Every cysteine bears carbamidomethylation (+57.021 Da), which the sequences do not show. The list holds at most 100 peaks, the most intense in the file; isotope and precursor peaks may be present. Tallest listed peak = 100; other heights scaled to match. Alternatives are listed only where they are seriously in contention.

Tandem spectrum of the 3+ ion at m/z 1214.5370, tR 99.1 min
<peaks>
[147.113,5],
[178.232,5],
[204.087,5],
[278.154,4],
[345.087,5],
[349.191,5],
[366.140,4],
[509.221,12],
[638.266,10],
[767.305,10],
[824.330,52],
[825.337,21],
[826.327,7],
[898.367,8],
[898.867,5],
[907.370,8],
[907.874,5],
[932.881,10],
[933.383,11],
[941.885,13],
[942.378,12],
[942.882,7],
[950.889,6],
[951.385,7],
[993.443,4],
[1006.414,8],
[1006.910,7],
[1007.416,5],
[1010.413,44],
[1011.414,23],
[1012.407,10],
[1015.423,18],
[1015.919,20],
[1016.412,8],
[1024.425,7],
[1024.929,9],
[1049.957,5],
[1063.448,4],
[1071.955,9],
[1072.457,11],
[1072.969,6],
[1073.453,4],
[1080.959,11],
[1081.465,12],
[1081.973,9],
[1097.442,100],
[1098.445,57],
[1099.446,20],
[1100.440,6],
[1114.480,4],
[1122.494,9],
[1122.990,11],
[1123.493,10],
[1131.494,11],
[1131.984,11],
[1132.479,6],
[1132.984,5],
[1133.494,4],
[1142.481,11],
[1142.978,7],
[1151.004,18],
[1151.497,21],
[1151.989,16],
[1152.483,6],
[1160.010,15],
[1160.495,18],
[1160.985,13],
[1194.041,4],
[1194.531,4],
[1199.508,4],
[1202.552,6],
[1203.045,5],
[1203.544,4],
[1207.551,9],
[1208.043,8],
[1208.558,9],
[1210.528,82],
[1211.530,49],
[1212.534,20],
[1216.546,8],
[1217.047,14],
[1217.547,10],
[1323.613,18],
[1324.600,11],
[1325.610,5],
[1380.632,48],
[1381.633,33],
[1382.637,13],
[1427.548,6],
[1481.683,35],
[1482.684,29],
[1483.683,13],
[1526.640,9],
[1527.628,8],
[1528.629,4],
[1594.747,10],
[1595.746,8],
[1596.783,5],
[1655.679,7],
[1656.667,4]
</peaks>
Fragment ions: y9 at 1097.44, y10 at 1210.53, y9 13C at 1098.45, y7 at 824.33, y10 13C at 1211.53, y12 at 1380.63, y8 at 1010.41, y13 at 1481.68, y12 13C at 1381.63, y13 13C at 1482.68, y8 13C at 1011.41, b23-H2O^2+ 13C at 1151.50, y7 13C at 825.34, y10 13C2 at 1212.53, b20-H2O^2+ 13C at 1015.92, y9 13C2 at 1099.45, b23-H2O^2+ at 1151.00, b20-H2O^2+ at 1015.42, y11 at 1323.61, b23-H2O^2+ 13C2 at 1151.99, b23^2+ at 1160.01, b24^2+ 13C at 1217.05, y12 13C2 at 1382.64, y13 13C2 at 1483.68, b19-H2O^2+ at 941.89, b19-H2O^2+ 13C at 942.38, y4 at 509.22, b21^2+ 13C at 1081.47, b22-H2O^2+ 13C at 1122.99, b22^2+ at 1131.49, b21-H2O^2+ 13C at 1072.46, b21^2+ at 1080.96, b24^2+ 13C2 at 1217.55, y6 at 767.31, b22-H2O^2+ 13C2 at 1123.49, y14 at 1594.75, y5 at 638.27, b20^2+ 13C at 1024.93, b21-H2O^2+ at 1071.96, b15 at 1526.64, b21^2+ 13C2 at 1081.97, b24-H2O^2+ at 1207.55, b22-H2O^2+ at 1122.49, b24^2+ at 1216.55, b24-H2O^2+ 13C at 1208.04, y14 13C at 1595.75, b18^2+ at 907.37, b20-H2O^2+ 13C2 at 1016.41, b18-H2O^2+ at 898.37, b19^2+ 13C at 951.39, b16 at 1655.68, b20^2+ at 1024.43, b19-H2O^2+ 13C2 at 942.88, b19^2+ at 950.89, b23-H2O^2+ 13C3 at 1152.48, b14 at 1427.55, b18-H2O^2+ 13C at 898.87, y3 at 349.19, b18^2+ 13C at 907.87, y1 at 147.11, b3-H2O at 345.09, y2 at 278.15
Best hit: DSCQGDSGGPHVTEVEGTSFLTGIISWGEECAMK
Probability: 99%
PTMs: only the fixed ones
Chemical formula: C152H233N41O57S3
Mass error: +3.7 ppm
Matched intensity: 81%
Bonds covered: 19 of 33
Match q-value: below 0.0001
Precursor neutral mass: 3640.589 Da
Stretches of unproven order: D1-E14, G17-T18

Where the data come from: The digest was prepared with trypsin. Fragmentation: HCD; instrument: Orbitrap Fusion Lumos.